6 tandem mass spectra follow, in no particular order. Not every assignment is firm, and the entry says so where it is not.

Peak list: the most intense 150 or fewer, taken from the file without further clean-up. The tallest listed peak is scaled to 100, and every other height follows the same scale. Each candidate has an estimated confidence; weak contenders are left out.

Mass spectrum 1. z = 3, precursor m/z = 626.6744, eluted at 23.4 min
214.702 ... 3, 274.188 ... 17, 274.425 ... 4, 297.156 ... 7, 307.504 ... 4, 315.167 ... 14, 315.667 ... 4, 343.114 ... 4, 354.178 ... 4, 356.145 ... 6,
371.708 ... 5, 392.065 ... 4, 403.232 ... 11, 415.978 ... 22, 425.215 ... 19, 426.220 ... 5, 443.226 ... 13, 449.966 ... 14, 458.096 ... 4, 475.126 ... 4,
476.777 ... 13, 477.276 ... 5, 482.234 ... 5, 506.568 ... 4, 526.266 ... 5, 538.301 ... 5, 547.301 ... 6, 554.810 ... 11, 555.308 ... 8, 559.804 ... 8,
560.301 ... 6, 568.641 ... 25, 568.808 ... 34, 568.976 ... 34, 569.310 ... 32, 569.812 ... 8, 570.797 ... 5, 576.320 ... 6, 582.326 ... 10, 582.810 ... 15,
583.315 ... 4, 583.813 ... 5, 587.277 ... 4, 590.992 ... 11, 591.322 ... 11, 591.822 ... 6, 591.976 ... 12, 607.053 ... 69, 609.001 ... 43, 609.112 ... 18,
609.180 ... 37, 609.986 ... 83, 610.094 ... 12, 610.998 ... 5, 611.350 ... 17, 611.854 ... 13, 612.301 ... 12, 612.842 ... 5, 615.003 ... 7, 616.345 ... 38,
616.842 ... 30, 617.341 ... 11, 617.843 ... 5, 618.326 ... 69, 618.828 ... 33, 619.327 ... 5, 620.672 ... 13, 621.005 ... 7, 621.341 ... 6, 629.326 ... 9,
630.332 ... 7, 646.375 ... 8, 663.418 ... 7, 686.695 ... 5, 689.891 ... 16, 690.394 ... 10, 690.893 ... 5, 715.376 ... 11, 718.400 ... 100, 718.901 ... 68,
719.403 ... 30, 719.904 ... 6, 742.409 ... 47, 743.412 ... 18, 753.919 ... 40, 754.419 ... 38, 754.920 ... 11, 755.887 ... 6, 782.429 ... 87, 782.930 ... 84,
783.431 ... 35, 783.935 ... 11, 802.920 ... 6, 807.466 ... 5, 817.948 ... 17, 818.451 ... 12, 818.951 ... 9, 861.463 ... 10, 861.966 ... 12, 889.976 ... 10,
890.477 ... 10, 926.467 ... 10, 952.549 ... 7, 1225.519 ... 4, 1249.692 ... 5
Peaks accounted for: 274.188 y2, 297.156 b4-H2O, 315.167 b4, 354.178 b5-H2O, 356.145 internal-PEE, 371.708 y6^2, 403.232 y3, 425.215 b6-H2O, 426.220 b6-H2O isotope, 443.226 b6, 476.777 y8^2, 477.276 y8^2 isotope, 482.234 b7-H2O, 559.804 b13-H2O^2, 560.301 b13-H2O^2 isotope, 568.808 b13^2, 569.310 b13^2 isotope, 569.812 b13^2 2nd isotope, 582.326 y10^2, 587.277 b8, 612.301 y5-NH3, 616.345 b14-H2O^2, 616.842 b14-H2O^2 isotope, 617.341 b14-H2O^2 2nd isotope, 617.843 b14-H2O^2 3rd isotope, 620.672 prec-H2O^3, 621.005 prec-H2O^3 isotope, 621.341 prec-H2O^3 2nd isotope, 629.326 y5, 630.332 y5 isotope, 646.375 y11^2, 689.891 y12^2, 690.394 y12^2 isotope, 690.893 y12^2 2nd isotope, 715.376 b9, 718.400 y13^2, 718.901 y13^2 isotope, 719.403 y13^2 2nd isotope, 719.904 y13^2 3rd isotope, 742.409 y6, 743.412 y6 isotope, 753.919 y14^2, 754.419 y14^2 isotope, 754.920 y14^2 2nd isotope, 782.429 y15^2, 782.930 y15^2 isotope, 783.431 y15^2 2nd isotope, 783.935 y15^2 3rd isotope, 802.920 b17^2, 817.948 y16^2, 818.451 y16^2 isotope, 818.951 y16^2 2nd isotope, 861.463 y17^2, 861.966 y17^2 isotope, 889.976 y18^2, 890.477 y18^2 isotope, 926.467 b11, 952.549 y8, 1249.692 b14
Candidate: VGSAGAGSKPNPLLPEEVR
Confidence: 99%
Error: +0.4 ppm; Matched intensity: 62%; Taxon: Staphylococcus aureus; Observed mass: 1877.001 Da

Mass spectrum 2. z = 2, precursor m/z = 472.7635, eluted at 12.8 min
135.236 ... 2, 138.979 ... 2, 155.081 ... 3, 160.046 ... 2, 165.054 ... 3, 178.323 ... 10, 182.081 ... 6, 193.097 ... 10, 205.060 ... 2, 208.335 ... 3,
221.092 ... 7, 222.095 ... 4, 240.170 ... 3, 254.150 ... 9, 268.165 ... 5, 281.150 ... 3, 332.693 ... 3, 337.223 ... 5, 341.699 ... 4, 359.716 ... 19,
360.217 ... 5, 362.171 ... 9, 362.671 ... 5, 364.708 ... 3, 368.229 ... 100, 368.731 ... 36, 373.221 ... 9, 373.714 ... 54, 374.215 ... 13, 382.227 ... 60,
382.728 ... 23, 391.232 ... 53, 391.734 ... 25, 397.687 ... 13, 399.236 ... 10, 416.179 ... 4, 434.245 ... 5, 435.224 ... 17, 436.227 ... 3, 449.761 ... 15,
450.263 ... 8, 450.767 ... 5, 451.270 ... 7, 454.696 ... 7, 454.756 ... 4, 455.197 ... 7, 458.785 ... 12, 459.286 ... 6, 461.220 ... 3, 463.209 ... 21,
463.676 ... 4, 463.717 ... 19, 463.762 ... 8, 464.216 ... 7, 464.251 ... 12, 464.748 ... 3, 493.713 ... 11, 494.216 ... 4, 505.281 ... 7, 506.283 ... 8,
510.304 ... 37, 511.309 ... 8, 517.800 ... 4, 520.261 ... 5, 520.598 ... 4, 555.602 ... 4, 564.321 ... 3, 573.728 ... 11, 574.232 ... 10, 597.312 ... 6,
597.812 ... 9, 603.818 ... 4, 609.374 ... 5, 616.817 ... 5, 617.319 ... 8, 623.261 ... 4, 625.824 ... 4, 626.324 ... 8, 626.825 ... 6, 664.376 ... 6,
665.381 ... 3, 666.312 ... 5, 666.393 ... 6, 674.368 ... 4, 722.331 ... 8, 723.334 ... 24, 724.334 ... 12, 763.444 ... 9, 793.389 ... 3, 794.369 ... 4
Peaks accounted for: no assignments
Candidate: unknown
Observed mass: 943.512 Da

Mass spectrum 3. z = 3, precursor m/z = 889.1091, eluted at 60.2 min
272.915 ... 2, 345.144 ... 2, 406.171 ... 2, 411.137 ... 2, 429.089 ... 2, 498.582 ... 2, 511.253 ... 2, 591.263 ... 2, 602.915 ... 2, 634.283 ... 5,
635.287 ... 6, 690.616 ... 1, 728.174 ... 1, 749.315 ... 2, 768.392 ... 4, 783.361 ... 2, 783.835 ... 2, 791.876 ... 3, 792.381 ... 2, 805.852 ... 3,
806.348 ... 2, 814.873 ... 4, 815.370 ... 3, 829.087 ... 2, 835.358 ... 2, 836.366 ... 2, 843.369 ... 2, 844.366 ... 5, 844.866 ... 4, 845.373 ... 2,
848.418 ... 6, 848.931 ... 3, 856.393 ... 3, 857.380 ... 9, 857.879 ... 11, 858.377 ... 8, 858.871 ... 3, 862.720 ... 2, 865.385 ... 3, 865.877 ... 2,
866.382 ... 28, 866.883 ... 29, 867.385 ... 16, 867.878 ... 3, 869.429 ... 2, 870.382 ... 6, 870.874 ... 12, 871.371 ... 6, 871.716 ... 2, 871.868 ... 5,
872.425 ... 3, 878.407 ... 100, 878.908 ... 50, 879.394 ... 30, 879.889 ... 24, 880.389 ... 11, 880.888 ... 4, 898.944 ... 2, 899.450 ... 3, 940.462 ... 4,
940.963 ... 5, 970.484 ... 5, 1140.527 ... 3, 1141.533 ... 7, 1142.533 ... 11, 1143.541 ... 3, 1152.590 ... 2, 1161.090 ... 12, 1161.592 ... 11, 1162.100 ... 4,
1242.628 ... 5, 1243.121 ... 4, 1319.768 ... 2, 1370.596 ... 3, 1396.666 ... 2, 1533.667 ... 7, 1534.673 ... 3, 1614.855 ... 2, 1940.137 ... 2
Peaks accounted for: 345.144 y2, 768.392 y6, 869.429 y7, 940.462 b8, 970.484 y8, 1396.666 b13
Candidate: IIDELNNQQADAAWITTPLNVYY
Confidence: 90%
Error: -0.6 ppm; Matched intensity: 4%; Taxon: Staphylococcus aureus; Observed mass: 2664.305 Da

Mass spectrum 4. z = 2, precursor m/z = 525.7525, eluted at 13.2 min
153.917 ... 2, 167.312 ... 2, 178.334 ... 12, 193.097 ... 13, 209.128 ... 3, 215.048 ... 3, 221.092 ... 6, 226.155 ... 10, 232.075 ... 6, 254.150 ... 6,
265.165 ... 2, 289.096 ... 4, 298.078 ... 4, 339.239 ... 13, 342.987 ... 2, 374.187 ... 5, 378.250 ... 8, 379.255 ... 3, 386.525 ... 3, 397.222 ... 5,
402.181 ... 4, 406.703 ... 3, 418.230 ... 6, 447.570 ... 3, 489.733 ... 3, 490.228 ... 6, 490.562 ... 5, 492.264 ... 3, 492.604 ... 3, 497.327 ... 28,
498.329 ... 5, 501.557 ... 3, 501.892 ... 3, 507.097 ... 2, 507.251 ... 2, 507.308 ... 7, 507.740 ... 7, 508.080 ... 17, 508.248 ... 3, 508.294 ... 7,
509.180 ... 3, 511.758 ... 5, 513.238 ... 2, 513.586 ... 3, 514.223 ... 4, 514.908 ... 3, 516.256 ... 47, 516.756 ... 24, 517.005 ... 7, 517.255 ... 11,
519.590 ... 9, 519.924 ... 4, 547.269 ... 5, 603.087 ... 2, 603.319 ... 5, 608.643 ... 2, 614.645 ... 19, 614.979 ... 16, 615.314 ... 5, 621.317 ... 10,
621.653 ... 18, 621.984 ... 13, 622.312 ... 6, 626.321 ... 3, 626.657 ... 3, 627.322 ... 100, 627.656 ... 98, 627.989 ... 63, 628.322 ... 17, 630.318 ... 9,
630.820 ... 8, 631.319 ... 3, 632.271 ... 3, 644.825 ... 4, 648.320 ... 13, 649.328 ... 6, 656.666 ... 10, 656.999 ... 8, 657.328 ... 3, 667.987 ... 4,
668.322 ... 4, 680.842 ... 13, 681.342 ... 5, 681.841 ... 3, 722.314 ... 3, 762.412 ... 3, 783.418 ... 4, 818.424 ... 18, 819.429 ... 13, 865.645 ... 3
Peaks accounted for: 232.075 b2, 289.096 b3, 374.187 a4, 402.181 b4, 418.230 y4, 489.733 y9^2, 547.269 y5, 632.271 b6, 648.320 y6, 649.328 y6 isotope, 818.424 y8, 819.429 y8 isotope
Candidate: AC[Carbamidomethyl]GLTEPSSK with an M+1 precursor
Confidence: 85%
Matched intensity: 10%; Observed mass: 1049.490 Da (M+1 peak)

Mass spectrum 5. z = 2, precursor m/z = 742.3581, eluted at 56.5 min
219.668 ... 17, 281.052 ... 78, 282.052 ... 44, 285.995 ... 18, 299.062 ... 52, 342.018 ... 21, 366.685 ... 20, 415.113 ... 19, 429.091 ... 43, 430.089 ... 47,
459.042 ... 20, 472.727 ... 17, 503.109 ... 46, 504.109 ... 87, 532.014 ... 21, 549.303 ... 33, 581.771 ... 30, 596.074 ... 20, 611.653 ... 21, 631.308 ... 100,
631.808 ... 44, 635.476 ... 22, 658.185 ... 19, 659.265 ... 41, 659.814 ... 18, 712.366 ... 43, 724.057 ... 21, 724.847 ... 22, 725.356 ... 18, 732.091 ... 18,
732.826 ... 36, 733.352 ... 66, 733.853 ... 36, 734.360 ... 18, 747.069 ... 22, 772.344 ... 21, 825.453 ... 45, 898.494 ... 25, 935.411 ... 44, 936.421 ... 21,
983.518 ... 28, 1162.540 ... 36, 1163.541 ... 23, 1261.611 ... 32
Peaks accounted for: 549.303 y5, 659.265 b7, 712.366 y6, 733.352 prec-H2O^2, 733.853 prec-H2O^2 isotope, 734.360 prec-H2O^2 2nd isotope, 772.344 b8, 825.453 y7, 935.411 b9, 936.421 b9 isotope, 983.518 y9, 1162.540 b11, 1163.541 b11 isotope, 1261.611 b12
Candidate: QDDAAGTLYNIVGF
Confidence: 90%
Error: +1.7 ppm; Matched intensity: 33%; Taxon: Staphylococcus aureus; Observed mass: 1482.702 Da

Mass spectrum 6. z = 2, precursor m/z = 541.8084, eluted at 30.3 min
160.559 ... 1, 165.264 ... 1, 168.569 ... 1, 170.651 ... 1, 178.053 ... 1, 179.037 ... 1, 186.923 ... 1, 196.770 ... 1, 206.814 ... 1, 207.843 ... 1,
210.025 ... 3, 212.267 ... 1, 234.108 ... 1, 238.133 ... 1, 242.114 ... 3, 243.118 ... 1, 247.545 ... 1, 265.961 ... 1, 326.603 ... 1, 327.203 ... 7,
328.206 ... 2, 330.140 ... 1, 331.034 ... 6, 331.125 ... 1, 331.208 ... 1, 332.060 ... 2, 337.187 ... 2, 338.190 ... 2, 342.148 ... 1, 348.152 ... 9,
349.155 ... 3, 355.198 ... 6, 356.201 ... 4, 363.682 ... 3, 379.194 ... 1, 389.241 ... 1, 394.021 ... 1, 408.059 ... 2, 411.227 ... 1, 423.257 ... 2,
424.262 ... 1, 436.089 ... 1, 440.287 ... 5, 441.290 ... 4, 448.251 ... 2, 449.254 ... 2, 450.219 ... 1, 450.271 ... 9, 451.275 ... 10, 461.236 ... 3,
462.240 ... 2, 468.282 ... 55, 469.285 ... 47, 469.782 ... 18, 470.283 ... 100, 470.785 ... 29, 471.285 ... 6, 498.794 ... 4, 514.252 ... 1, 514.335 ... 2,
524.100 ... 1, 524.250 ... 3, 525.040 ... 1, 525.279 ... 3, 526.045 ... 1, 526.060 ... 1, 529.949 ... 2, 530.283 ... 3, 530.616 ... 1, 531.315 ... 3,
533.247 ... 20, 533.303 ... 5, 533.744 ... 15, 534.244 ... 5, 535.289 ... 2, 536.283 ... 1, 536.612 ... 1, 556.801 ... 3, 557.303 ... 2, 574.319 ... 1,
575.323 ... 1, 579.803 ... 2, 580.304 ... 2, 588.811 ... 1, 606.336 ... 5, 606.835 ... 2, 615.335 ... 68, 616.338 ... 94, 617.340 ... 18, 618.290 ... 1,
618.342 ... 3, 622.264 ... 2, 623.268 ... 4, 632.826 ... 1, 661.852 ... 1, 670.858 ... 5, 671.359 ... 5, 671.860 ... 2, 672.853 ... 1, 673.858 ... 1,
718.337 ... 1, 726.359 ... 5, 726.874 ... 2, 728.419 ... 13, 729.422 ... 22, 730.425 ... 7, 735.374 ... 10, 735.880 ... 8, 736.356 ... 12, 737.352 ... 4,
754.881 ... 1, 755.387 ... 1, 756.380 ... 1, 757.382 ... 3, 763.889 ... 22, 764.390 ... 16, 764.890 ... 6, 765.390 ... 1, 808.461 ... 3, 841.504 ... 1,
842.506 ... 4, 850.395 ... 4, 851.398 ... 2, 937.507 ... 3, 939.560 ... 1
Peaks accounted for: 242.114 b3, 327.203 a4, 328.206 a4 isotope, 337.187 b4-H2O, 355.198 b4, 389.241 y3, 440.287 a5, 450.271 b5-H2O, 468.282 b5, 615.335 y5, 728.419 y6, 841.504 y7
Candidate: SGPLLPEIEK
Confidence: 40%
Observed mass: 1081.602 Da

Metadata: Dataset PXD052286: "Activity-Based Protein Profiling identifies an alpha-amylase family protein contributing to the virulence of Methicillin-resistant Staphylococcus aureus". The sample was obtained from Staphylococcus aureus. Activity-based protein profiling was used to find active retaining glycosidases in methicillin-resistant Staphylococcus aureus as possible drug targets. Live USA300 JE2 cells were labelled with a cocktail of three biotinylated glycosidase probes or with DMSO vehicle, in three biological replicates, and the probe-bound proteins were enriched on streptavidin and identified by LC-MS/MS. Candidate enzymes were then tested by CRISPRi silencing for growth, biofilm formation and virulence. Recorded for this sample: strain: USA300 JE2; material: cells; medium: tryptic soy agar with 100 mM MgCl2; time: 24 h growth; extract: streptavidin enrichment of probe-labelled proteins. Protein digestion was performed with trypsin. Note that the data were acquired on LTQ Orbitrap with CID fragmentation.